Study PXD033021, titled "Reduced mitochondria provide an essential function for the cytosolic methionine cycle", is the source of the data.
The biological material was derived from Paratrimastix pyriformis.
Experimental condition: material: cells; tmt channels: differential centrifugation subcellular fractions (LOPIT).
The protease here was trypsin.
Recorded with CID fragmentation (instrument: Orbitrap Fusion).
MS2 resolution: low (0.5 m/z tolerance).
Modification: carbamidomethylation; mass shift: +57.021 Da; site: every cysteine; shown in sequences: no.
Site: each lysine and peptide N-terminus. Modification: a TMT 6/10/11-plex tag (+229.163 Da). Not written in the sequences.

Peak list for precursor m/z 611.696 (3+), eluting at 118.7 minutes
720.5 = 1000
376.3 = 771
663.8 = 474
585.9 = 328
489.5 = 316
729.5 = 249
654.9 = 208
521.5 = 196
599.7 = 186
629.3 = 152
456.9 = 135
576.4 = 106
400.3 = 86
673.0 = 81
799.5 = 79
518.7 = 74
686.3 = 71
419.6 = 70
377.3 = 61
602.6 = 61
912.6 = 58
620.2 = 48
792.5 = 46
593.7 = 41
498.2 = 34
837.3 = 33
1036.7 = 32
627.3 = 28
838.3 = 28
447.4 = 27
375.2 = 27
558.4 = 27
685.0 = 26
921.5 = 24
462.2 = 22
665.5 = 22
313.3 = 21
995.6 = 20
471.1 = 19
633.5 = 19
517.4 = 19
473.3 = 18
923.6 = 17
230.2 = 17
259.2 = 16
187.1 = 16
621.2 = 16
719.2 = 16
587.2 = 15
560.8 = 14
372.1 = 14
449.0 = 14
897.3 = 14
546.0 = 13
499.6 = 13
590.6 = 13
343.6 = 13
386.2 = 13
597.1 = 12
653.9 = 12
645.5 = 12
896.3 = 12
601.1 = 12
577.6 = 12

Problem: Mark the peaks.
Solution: y1 +K 376.3, y2 +L 489.5, y3 +S 576.4, y5 +ES 792.5, y6 +E 921.5, b7 799.5, b7^2 400.3, b8 +L 912.6, b8^2 456.9, b9^2 +E 521.5, b10^2 +E 585.9, b11^2 +S 629.3, b12^2 +S 673.0, b13^2 +L 729.5, y3-18 558.4, b12-18^2 663.8, b13-18^2 720.5, y1 M+1 377.3, y3 M+1 577.6

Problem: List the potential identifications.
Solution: TAAAAALLEESSLK (99%)

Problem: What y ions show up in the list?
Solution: y1, y2, y3, y5 and y6.

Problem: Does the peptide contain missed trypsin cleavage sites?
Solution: There are none.